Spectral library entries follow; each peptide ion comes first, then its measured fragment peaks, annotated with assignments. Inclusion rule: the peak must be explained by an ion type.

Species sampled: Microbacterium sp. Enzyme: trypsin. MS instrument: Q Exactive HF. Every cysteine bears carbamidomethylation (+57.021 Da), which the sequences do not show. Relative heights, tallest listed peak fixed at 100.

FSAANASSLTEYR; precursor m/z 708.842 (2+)
115.087 ... 6 int(AA-CO); 120.081 ... 89 imm F; 131.082 ... 5 int(SA-CO); 136.076 ... 5 imm Y; 143.082 ... 7 int(AA); 158.093 ... 7 y1-NH3; 159.077 ... 9 int(SA); 175.119 ... 22 y1
186.087 ... 12 int(AN); 207.113 ... 27 a2; 213.087 ... 18 int(TE-H2O); 217.097 ... 75 b2-H2O; 230.113 ... 9 int(SAA); 231.097 ... 6 int(TE); 235.107 ... 20 b2; 257.125 ... 14 int(AAN)
288.134 ... 56 b3-H2O; 306.145 ... 22 b3; 321.156 ... 5 y2-NH3; 338.182 ... 30 y2; 344.156 ... 3 int(SAAN); 349.188 ... 5 a4; 359.171 ... 3 b4-H2O; 377.184 ... 6 b4
467.225 ... 7 y3; 474.199 ... 16 b5-NH3; 545.234 ... 5 b6-NH3; 562.261 ... 6 b6; 568.272 ... 20 y4; 681.357 ... 16 y5; 768.388 ... 34 y6; 837.414 ... 3 y7-H2O
855.421 ... 100 y7; 926.458 ... 55 y8; 1023.473 ... 8 y9-NH3; 1040.501 ... 77 y9; 1111.538 ... 41 y10; 1182.579 ... 25 y11; 1269.610 ... 10 y12
Confidence in the match: 99%

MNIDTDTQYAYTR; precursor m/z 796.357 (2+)
175.119 ... 21 y1; 229.064 ... 19 b2-NH3; 246.091 ... 100 b2; 510.269 ... 9 y4; 673.336 ... 12 y5; 801.380 ... 11 y6; 902.438 ... 34 y7; 1017.467 ... 28 y8
1118.511 ... 47 y9; 1233.535 ... 59 y10; 1346.626 ... 20 y11
Confidence in the match: 99%